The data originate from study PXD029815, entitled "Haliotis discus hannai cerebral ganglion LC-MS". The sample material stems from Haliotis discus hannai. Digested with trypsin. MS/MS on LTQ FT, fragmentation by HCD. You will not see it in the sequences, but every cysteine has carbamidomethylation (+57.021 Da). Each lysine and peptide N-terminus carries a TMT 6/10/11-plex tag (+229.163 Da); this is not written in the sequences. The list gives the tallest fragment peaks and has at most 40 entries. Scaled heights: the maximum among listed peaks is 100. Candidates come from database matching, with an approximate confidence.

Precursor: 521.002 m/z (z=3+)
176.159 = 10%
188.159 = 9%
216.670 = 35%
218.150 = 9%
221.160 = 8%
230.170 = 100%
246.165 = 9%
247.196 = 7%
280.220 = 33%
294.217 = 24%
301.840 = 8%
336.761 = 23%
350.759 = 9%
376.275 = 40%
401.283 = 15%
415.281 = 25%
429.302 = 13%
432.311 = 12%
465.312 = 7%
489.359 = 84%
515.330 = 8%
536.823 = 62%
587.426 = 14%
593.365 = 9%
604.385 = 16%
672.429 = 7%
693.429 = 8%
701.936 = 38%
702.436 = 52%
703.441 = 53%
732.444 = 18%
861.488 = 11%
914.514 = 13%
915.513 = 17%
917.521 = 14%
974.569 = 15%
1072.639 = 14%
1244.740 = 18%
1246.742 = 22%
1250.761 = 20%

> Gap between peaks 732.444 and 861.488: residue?
The spacing comes out at 129.044. That corresponds to glutamate (E), residue mass 129.043.

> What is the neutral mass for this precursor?
Evaluating 3 × (m/z − 1.00728) gives 1559.984 Da.

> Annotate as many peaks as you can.
230.17	tag ion
294.22	b1++
350.76	b2++
376.28	y1+
415.28	b3++
489.36	y2+
515.33	prec-NH3+++
536.82	b5++
587.43	b1+
593.37	b6++
732.44	y4+
861.49	y5+
974.57	y6+
1072.64	b5+

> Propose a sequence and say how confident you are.
KLEENIK
Certainty: highly likely

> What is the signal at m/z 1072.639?
That peak, m/z 1072.639, is b5+: the first 5 residues (KLEEN), charge 1+.